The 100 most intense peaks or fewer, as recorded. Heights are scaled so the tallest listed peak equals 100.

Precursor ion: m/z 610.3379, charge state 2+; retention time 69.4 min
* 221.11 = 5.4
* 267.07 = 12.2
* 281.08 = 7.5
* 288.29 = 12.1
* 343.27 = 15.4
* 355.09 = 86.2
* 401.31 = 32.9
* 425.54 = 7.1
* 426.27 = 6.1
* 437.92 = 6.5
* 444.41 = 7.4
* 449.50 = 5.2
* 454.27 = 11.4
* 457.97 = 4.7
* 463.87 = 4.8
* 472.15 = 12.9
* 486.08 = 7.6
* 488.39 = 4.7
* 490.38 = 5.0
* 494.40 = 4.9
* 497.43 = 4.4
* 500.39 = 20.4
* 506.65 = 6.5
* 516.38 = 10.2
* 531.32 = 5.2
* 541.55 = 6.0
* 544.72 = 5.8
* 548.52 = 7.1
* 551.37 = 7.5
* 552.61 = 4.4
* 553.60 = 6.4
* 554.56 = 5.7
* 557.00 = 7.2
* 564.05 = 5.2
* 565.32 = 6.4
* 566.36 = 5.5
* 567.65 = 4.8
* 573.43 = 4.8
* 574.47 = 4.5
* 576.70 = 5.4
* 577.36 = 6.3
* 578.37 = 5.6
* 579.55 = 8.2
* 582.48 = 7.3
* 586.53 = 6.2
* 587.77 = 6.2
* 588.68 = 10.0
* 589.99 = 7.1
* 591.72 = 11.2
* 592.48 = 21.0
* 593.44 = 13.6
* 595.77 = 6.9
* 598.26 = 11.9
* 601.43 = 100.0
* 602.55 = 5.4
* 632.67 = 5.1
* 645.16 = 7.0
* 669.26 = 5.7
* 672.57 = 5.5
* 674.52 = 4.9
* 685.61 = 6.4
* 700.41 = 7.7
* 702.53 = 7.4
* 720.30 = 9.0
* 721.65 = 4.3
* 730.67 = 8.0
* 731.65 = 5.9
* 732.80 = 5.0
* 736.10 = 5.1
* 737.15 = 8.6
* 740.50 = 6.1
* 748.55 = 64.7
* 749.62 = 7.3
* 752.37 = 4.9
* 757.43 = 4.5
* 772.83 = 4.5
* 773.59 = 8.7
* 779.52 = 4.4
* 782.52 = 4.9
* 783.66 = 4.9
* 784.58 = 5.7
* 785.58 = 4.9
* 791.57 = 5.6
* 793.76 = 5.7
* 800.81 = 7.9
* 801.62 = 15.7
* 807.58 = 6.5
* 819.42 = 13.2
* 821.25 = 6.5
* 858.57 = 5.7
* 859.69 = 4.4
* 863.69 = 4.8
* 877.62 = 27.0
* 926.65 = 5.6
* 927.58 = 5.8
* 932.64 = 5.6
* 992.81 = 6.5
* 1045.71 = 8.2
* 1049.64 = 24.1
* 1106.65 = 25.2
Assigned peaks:
- y_2 +LR, 288.29
- y_3 +L, 401.31
- y_4 +V, 500.39
- y_6 +FT, 748.55
- y_7 +E, 877.62
- y_9 +GD, 1049.64
- y_10 +G, 1106.65
- b_4, 343.27
- b_5 +E, 472.15
- b_7 +FT, 720.30
- b_8 +V, 819.42
- b_10 +LL, 1045.71
- y_9-H2O²⁺, 516.38
- b_5-H2O, 454.27
- y_6 13C, 749.62
Plausible peptides:
* LGGDEFTVLLR (prob. 99%)
Modifications: none
Elemental formula: C55H90N14O17
Backbone bonds with an ion: 8 of 10
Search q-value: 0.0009

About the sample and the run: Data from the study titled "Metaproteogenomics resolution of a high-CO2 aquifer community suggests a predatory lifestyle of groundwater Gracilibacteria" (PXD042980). The protein sample was treated with trypsin for digestion. Fragmentation: CID; instrument: LTQ Orbitrap Elite. Fragments were measured at unit resolution, so match them within 0.5 m/z.